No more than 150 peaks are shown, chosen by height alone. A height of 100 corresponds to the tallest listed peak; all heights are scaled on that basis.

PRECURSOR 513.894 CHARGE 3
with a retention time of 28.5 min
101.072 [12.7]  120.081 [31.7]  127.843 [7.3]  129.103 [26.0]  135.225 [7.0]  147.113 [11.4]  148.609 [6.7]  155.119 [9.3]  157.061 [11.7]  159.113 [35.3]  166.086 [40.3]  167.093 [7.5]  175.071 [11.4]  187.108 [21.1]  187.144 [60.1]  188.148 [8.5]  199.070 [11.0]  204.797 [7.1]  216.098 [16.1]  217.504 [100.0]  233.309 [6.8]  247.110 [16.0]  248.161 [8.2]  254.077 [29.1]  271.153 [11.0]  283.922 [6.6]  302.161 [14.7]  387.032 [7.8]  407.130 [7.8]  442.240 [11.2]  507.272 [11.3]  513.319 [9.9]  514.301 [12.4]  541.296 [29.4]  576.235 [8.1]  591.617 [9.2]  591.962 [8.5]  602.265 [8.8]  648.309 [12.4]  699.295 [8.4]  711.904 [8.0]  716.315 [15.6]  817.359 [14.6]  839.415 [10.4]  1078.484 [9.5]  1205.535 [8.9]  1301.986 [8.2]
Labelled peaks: y(1) at 147.113, y(2) at 248.161, y(3) at 442.240, y(4) at 602.265, y(5) at 716.315, y(6) at 817.359, y(8) at 1078.484, b(2) at 247.110, b(5) at 576.235, y(1)-H2O at 129.103, y(5)-NH3 at 699.295, imm(Q) at 101.072, imm(F) at 120.081
Plausible peptides:
  VM(ox)SQNFTNC(cam)H(cam)TK (90%)
Mods: oxidation on M2, carbamidomethylation on C9 and carbamidomethylation on H10
Explained intensity: 24%
Protein match: Ras GTPase-activating protein-binding protein 1 (G3BP1, Q13283)
Precursor neutral mass: 1538.660 Da

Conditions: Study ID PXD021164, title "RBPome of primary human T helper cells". Species: Homo sapiens. Sample conditions: material: induced regulatory CD4+ T cells; treatment: UV crosslinking; extract: oligo-dT RNA interactome capture eluate, RNase treated. The digestion used trypsin. These are HCD spectra acquired on Q Exactive HF.